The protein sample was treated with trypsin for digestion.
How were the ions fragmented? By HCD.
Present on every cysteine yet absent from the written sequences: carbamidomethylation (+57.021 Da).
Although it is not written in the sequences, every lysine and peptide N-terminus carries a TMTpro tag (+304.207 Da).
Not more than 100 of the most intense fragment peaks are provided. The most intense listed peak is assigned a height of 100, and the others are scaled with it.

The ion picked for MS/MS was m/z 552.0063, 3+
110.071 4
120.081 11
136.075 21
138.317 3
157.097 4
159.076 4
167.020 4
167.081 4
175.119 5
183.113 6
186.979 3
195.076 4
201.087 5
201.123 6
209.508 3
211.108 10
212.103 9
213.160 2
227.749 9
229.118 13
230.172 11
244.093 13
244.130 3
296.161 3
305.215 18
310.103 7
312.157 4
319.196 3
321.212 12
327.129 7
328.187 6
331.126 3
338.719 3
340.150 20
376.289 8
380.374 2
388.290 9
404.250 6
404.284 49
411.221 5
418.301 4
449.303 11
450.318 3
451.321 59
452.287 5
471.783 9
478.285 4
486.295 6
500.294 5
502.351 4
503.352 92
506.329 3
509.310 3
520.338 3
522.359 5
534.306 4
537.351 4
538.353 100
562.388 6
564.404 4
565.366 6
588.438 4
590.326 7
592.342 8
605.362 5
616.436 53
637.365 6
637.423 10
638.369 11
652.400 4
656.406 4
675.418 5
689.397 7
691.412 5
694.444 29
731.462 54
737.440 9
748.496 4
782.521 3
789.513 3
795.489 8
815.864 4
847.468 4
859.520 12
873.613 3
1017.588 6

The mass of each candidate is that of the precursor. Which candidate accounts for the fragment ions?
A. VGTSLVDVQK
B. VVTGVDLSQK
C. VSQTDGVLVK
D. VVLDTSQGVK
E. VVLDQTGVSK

Choice E (VVLDQTGVSK).

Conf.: 99%
Matched peaks: 157.097: internal GV, 159.076: internal TG, 201.123: internal LD-28, 213.160: internal VL, 229.118: internal LD, 244.093: internal DQ, 244.130: internal GVS, 305.215: intact tag, 328.187: internal VLD, 338.719: y4-18^2, 376.289: a1, 404.284: b1, 451.321: y1, 503.352: b2, 520.338: y2-18, 538.353: y2, 588.438: a3, 616.436: b3, 637.423: y3, 694.444: y4, 731.462: b4, 795.489: y5, 859.520: b5, 1017.588: b7